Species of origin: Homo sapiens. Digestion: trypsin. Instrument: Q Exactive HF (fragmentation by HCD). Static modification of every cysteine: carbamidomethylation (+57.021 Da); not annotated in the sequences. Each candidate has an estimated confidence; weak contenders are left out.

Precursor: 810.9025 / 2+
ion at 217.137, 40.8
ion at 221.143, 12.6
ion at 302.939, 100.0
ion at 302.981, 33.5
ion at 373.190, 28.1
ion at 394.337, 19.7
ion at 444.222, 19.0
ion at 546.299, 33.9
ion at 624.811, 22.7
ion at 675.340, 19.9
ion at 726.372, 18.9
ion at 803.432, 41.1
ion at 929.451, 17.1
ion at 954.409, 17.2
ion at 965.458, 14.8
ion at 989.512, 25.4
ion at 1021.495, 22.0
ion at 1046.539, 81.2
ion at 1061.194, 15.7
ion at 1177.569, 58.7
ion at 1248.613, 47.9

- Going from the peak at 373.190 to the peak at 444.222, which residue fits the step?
  Subtraction gives 71.032, which matches the residue mass of alanine (A) (71.037).

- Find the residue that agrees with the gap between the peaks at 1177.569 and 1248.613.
  The gap amounts to 71.044; the matching residue is alanine (A) at residue mass 71.037.

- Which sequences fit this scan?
  MLQAMGWKEGSGLGR
Posterior probability: 99%
Runners-up: none

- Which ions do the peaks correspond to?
  1046.539,y10
1177.569,y11
1248.613,y12
803.432,y8
217.137,a2
546.299,y6
373.190,b3
989.512,y9
624.811,y12++
675.340,y7
444.222,b4

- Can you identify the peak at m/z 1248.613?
  m/z 1248.613 = y12; the last 12 residues (AMGWKEGSGLGR), charge 1+.

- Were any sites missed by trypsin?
  1 found, after K8.

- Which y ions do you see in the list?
  y6, y7, y8, y9, y10, y11 and y12.